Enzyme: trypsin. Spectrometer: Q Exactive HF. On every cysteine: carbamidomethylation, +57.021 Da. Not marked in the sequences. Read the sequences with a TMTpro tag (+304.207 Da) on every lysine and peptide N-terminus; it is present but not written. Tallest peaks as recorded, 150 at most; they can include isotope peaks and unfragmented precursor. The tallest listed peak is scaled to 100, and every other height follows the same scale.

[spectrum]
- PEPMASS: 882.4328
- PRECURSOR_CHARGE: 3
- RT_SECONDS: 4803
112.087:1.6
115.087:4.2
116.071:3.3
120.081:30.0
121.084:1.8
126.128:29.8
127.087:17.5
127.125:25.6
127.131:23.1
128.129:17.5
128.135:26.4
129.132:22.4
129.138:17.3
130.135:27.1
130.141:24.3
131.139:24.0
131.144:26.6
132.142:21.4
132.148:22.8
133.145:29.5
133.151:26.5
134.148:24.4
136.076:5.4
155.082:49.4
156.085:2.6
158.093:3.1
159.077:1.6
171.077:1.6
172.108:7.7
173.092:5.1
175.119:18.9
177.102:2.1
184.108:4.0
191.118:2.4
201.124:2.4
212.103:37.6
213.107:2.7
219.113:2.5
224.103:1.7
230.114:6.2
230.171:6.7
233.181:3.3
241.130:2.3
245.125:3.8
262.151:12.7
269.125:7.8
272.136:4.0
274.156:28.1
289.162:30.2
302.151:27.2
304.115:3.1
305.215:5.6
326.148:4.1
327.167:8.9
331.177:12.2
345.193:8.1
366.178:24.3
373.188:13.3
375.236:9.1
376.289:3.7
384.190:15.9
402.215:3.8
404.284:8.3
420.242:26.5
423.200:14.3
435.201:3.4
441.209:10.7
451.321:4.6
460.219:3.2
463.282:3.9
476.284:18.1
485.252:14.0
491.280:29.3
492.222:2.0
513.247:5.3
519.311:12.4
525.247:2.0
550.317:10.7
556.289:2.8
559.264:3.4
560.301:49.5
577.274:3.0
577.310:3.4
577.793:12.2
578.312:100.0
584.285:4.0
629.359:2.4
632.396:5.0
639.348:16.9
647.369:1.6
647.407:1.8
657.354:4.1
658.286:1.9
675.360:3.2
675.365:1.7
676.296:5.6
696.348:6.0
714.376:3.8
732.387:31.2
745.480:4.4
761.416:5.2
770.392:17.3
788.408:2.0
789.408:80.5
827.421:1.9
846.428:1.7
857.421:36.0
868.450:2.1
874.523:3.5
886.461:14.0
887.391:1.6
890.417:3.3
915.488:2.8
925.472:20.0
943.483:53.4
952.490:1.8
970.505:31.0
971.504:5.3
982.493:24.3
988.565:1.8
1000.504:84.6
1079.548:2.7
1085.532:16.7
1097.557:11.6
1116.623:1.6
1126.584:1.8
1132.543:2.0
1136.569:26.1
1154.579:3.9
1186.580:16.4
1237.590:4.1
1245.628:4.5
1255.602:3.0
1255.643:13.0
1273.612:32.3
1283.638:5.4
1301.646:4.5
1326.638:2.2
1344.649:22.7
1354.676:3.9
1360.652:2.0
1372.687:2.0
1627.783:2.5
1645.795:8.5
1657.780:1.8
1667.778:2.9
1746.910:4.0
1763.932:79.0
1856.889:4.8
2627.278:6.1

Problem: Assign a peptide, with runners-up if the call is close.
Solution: DASPGGPGGPGFASTDISMYTLSR
ID confidence: 99%

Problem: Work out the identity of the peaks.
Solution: 175.119 y1+, 262.151 y2+, 375.236 y3+, 476.284 y4+, 639.348 y5+, 770.392 y6+, 857.421 y7+, 970.505 y8+, 1085.532 y9+, 1186.580 y10+, 1273.612 y11+, 1344.649 y12+, 1645.795 y15+, 1856.889 y18+, 420.242 b1+, 491.280 b2+, 578.312 b3+, 675.360 b4+, 732.387 b5+, 789.408 b6+, 886.461 b7+, 943.483 b8+, 1000.504 b9+, 1097.557 b10+, 1154.579 b11+, 1301.646 b12+, 1372.687 b13+, 158.093 y1-NH3+, 245.125 y2-NH3+, 952.490 y8-H2O+, 1255.602 y11-H2O+, 1326.638 y12-H2O+, 1627.783 y15-H2O+, 560.301 b3-H2O+, 657.354 b4-H2O+, 714.376 b5-H2O+, 868.450 b7-H2O+, 925.472 b8-H2O+, 982.493 b9-H2O+, 1079.548 b10-H2O+, 1136.569 b11-H2O+, 1283.638 b12-H2O+, 1354.676 b13-H2O+, 1657.780 b16-H2O+, 463.282 a2+, 550.317 a3+, 647.369 a4+, 761.416 a6+, 915.488 a8+, 1126.584 a11+, 127.087 internal PG-CO, 155.082 internal PG, 159.077 internal AS, 191.118 internal FA-CO, 201.124 internal IS, 212.103 internal PGG, 219.113 internal FA, 269.125 internal GGPG, 302.151 internal PGF, 304.115 internal STD, 366.178 internal PGGPG, 373.188 internal PGFA, 423.200 internal PGGPGG, 460.219 internal PGFAS, 513.247 internal PGGPGF, 112.087 Imm-R-NH3, 120.081 Imm-F, 136.076 Imm-Y, 305.215 whole tag, 126.128 reporter, 127.125 reporter, 127.131 reporter, 128.129 reporter, 128.135 reporter, 129.132 reporter, 129.138 reporter, 130.135 reporter, 130.141 reporter, 131.139 reporter, 131.144 reporter, 132.142 reporter, 132.148 reporter, 133.145 reporter, 133.151 reporter, 134.148 reporter, 121.084 Imm-F M+1, 156.085 internal PG M+1, 213.107 internal PGG M+1, 971.504 y8+ M+1

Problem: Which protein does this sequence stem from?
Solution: Voltage-dependent calcium channel gamma-8 subunit (Cacng8, Q8VHW5), residues 288 to 311.

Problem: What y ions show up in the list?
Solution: y1, y2, y3, y4, y5, y6, y7, y8, y9, y10, y11, y12, y15 and y18.

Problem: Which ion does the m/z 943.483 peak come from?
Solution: You are looking at b8+ at m/z 943.483, which corresponds to the first 8 residues (DASPGGPG), charge 1+.